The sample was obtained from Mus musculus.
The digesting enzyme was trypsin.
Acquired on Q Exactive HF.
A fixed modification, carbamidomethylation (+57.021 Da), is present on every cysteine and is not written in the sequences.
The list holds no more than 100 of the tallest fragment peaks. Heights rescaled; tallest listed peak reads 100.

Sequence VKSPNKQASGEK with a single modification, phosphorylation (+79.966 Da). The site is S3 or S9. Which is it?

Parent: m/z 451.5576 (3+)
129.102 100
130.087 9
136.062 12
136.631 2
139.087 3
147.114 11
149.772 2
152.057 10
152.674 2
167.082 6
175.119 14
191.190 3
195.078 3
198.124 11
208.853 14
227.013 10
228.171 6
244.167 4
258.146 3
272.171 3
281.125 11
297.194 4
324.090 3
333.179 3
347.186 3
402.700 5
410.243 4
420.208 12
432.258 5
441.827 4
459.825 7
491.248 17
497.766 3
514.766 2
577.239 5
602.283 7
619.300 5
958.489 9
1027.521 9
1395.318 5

When tested against y4 at 420.208, y5 at 491.248 and y9 at 958.489, the placement at S3 holds and the placement at S9 does not. The modification lies on S3, hence VKS[+79.9663]PNKQASGEK.

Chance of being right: 99%
Matched peaks:
129.102	y1-H2O
130.087	y1-NH3
147.114	y1
228.171	b2
258.146	y2-H2O
297.194	b3-H3PO4
333.179	y3
420.208	y4
491.248	y5
602.283	y6-NH3
619.300	y6
958.489	y9
1027.521	y10-H3PO4